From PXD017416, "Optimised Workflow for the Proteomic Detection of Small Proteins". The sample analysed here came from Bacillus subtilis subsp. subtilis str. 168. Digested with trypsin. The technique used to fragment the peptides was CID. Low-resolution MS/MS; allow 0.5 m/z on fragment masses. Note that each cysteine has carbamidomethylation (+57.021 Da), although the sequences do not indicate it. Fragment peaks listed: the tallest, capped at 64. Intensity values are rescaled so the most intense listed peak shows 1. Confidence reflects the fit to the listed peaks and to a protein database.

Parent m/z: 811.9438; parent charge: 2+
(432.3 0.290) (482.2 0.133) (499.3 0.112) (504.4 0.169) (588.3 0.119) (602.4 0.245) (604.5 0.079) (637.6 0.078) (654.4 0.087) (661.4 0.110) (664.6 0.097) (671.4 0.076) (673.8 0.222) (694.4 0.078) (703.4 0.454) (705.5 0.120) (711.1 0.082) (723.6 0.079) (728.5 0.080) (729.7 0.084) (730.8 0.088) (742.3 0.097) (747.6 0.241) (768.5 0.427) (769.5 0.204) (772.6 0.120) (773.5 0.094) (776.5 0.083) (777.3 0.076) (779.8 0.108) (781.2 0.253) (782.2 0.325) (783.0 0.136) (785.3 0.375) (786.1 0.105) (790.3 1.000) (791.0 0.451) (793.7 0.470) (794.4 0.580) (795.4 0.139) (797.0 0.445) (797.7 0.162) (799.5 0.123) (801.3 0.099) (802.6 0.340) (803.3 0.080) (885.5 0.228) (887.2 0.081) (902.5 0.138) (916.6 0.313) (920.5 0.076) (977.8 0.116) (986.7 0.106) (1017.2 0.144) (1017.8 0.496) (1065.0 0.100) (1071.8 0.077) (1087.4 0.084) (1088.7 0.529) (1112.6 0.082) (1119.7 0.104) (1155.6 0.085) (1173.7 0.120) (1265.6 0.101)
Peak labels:
* 432.3 = y4+
* 588.3 = b5-H2O+
* 602.4 = y6+
* 703.4 = y7+
* 747.6 = y14++
* 802.6 = y8+
* 902.5 = b8-H2O+
* 916.6 = y9+
* 920.5 = b8+
* 1017.8 = y10+
* 1071.8 = y11-NH3+
* 1088.7 = y11+
* 1173.7 = b11-H2O+
Peptide candidates:
#1 EFSK[Carbamyl]ATNVTGIALTK (more likely than not)
Measured neutral mass: 1621.873 Da